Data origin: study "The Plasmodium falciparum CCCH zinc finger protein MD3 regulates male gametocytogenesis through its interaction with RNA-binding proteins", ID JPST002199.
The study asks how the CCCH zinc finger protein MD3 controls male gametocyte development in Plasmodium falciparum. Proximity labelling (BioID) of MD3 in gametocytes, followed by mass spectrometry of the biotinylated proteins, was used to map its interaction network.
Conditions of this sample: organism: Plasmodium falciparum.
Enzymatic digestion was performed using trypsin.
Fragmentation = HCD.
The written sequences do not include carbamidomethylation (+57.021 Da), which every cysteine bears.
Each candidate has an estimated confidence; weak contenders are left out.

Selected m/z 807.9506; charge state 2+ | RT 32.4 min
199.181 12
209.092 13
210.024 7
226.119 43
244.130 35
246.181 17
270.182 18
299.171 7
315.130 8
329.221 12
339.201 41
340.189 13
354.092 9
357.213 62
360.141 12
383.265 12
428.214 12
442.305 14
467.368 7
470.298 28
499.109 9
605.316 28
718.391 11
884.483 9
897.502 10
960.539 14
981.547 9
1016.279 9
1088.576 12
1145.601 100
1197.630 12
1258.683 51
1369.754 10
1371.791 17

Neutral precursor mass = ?
1613.887 Da; that is (m/z − 1.00728) times 2.

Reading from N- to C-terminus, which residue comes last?
K, lysine.

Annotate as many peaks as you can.
y2 (246.181), y5 (605.316), y6 (718.391), y8 (960.539), y9 (1088.576), y10 (1145.601), y11 (1258.683), y12 (1371.791), b2 (244.130), b3 (357.213), b4 (470.298), b8 (897.502), b2-H2O (226.119), b3-H2O (339.201), b3-NH3 (340.189), a3 (329.221), a4 (442.305), internal-IGQ (299.171), internal-GQE (315.130), internal-TEE (360.141), internal-IGQE (428.214)

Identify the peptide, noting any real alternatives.
DKLIGQEIITEEVK (prob. 0.99)

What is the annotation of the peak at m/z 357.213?
The signal at m/z 357.213 is annotated b3: the first 3 residues (DKL), charge 1+.

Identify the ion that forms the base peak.
The signal at m/z 1145.601 corresponds to y10, namely the last 10 residues (GQEIITEEVK), charge 1+.

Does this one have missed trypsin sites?
Yes, 1; the enzyme did not cut after K2.

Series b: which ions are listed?
b2, b3, b4 and b8.